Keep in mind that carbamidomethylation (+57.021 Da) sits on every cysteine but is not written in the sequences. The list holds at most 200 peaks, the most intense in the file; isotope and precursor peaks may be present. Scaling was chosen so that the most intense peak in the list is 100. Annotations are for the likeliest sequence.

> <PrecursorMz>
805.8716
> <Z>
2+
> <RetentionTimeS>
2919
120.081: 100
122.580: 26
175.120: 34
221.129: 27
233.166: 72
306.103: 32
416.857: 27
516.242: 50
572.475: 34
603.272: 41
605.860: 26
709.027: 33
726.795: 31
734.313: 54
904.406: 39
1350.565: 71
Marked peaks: y1 175.120, y4 516.242, y5 603.272, y6 734.313, y7 904.406, y11 1350.565, a2 233.166, imm. F 120.081
Candidates, best first: {"FLSETEK(+42.01)MSPEDR": "99%"}
PTMs: acetylation on K7
Formula: C68H107N17O26S
Monoisotopic mass: 1609.7294 Da
Intensity explained: 66%
Bond coverage: 6 of 12
Protein: Ubiquitin carboxyl-terminal hydrolase isozyme L1 (UCHL1, P09936)
Species: Homo sapiens
Observed mass: 1609.729 Da
Cleavage: one end was not made by the enzyme
Order not shown by the fragments: F1-L2, S3-E6, P10-D12

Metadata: The biological source of the sample is Homo sapiens. Sample conditions: strain: SGBS; material: differentiating adipocytes (cells); treatment: adipogenic differentiation; extract: acetyl-lysine immunoaffinity enriched peptides. The protease here was trypsin. Spectrometer: Q Exactive HF.